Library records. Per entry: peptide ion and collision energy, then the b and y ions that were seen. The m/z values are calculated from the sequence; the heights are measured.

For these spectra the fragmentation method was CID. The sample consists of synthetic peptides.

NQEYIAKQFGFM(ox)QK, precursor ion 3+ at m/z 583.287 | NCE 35
243.109	13	b_2
313.652	1	y_5^2+
372.151	7	b_3
387.186	5	y_6^2+
422.207	2	y_3
424.219	2	b_7^2+
451.215	6	y_7^2+
488.248	4	b_8^2+
515.263	10	y_8^2+
535.215	5	b_4
550.781	13	y_9^2+
561.783	15	b_9^2+
569.275	7	y_4
607.324	10	y_10^2+
626.297	23	y_5
648.299	6	b_5
688.855	27	y_11^2+
719.336	5	b_6
753.376	100	y_12^2+
773.365	12	y_6
801.375	2	b_13^2+
817.406	3	y_13^2+
847.431	3	b_7
901.424	4	y_7
975.489	3	b_8

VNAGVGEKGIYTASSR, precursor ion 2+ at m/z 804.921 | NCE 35
262.151	1	y_2
285.156	2	b_3
342.177	8	b_4
349.183	5	y_3
420.220	6	y_4
441.246	4	b_5
491.769	3	y_9^2+
498.267	2	b_6
521.268	14	y_5
556.291	2	y_10^2+
584.801	10	y_11^2+
595.314	1	b_12^2+
627.310	7	b_7
630.833	2	b_13^2+
634.336	10	y_12^2+
662.846	31	y_13^2+
674.349	2	b_14^2+
684.331	38	y_6
698.365	67	y_14^2+
717.865	2	b_15^2+
755.405	34	b_8
797.415	13	y_7
812.426	3	b_9
854.437	100	y_8
925.510	12	b_10
982.532	44	y_9
1088.573	5	b_11
1111.574	16	y_10
1168.596	87	y_11
1189.621	2	b_12
1260.658	3	b_13
1267.664	7	y_12
1324.686	8	y_13
1347.690	2	b_14
1395.723	5	y_14
1434.722	2	b_15

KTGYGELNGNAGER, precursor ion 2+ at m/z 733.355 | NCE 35
230.150	4	b_2
287.171	2	b_3
304.162	5	y_2
361.183	12	y_3
415.709	2	y_8^2+
432.220	17	y_4
450.235	6	b_4
480.231	1	y_9^2+
507.256	4	b_5
508.741	2	y_10^2+
546.263	9	y_5
553.267	1	b_11^2+
581.778	3	b_12^2+
590.273	8	y_11^2+
603.284	54	y_6
618.784	10	y_12^2+
636.299	18	b_6
646.299	1	b_13^2+
669.308	46	y_13^2+
717.327	75	y_7
749.383	10	b_7
830.411	82	y_8
863.426	11	b_8
920.447	3	b_9
959.454	26	y_9
1016.476	100	y_10
1034.490	6	b_10
1105.527	6	b_11
1162.549	3	b_12
1179.539	21	y_11
1236.560	85	y_12
1291.591	15	b_13
1337.608	69	y_13

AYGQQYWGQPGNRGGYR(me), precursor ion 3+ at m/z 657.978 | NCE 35
189.135	1	y_1
235.108	5	b_2
292.129	2	b_3
368.696	1	y_6^2+
397.207	2	y_7^2+
420.188	3	b_4
445.733	42	y_8^2+
509.762	6	y_9^2+
538.273	36	y_10^2+
548.246	7	b_5
622.342	3	y_5
631.313	60	y_11^2+
711.310	5	b_6
712.845	42	y_12^2+
776.874	57	y_13^2+
793.406	1	y_7
840.903	5	y_14^2+
869.414	100	y_15^2+
892.400	1	b_16^2+
897.389	5	b_7
950.945	1	y_16^2+
954.410	1	b_8
1082.469	6	b_9

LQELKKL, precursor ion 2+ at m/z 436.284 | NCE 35
132.102	14	y_1
242.150	24	b_2
260.197	23	y_2
306.689	4	b_5^2+
315.713	8	y_5^2+
370.737	72	b_6^2+
371.193	76	b_3
379.742	100	y_6^2+
388.292	11	y_3
484.277	15	b_4
501.376	18	y_4
612.372	18	b_5
630.419	47	y_5
740.466	20	b_6
758.477	12	y_6

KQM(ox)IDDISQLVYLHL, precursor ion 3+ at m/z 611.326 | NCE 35
269.161	5	y_2
379.234	2	y_6^2+
382.245	6	y_3
430.713	3	b_7^2+
443.263	4	y_7^2+
474.229	6	b_8^2+
486.779	6	y_8^2+
517.280	4	b_4
538.258	9	b_9^2+
545.308	49	y_4
594.800	42	b_10^2+
632.307	1	b_5
644.377	100	y_5
658.348	3	y_11^2+
725.866	14	b_12^2+
747.334	4	b_6
757.461	16	y_6
782.408	17	b_13^2+
850.937	35	b_14^2+
852.437	7	y_14^2+
860.418	9	b_7
885.519	3	y_7
947.450	4	b_8
972.551	2	y_8
1075.509	3	b_9

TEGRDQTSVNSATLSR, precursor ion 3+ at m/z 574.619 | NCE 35
231.098	7	b_2
262.151	8	y_2
317.680	1	y_6^2+
375.235	24	y_3
394.680	7	b_7^2+
424.235	8	y_8^2+
438.196	13	b_8^2+
444.220	3	b_4
467.751	4	y_9^2+
476.283	56	y_4
487.731	30	b_9^2+
518.275	4	y_10^2+
544.752	32	b_10^2+
547.320	48	y_5
559.247	13	b_5
588.268	28	b_11^2+
623.787	21	b_12^2+
634.352	46	y_6
639.818	1	y_12^2+
674.310	10	b_13^2+
687.306	8	b_6
717.868	1	y_13^2+
730.852	30	b_14^2+
746.379	51	y_14^2+
748.395	100	y_7
774.368	6	b_15^2+
788.353	11	b_7
810.900	3	y_15^2+
847.463	13	y_8
875.385	17	b_8
934.495	6	y_9
974.454	21	b_9

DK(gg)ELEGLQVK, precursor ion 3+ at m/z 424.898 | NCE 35
147.113	5	y_1
187.624	1	y_3^2+
244.111	5	b_3^2+
246.181	11	y_2
272.676	19	y_5^2+
300.653	24	b_4^2+
337.198	16	y_6^2+
358.172	10	b_2
365.174	60	b_5^2+
374.240	22	y_3
393.685	17	b_6^2+
450.227	9	b_7^2+
458.261	6	y_8^2+
487.215	27	b_3
514.256	5	b_8^2+
544.345	100	y_5
563.791	8	b_9^2+
579.330	5	y_9^2+
600.299	23	b_4
673.388	28	y_6
729.341	10	b_5
786.472	4	y_7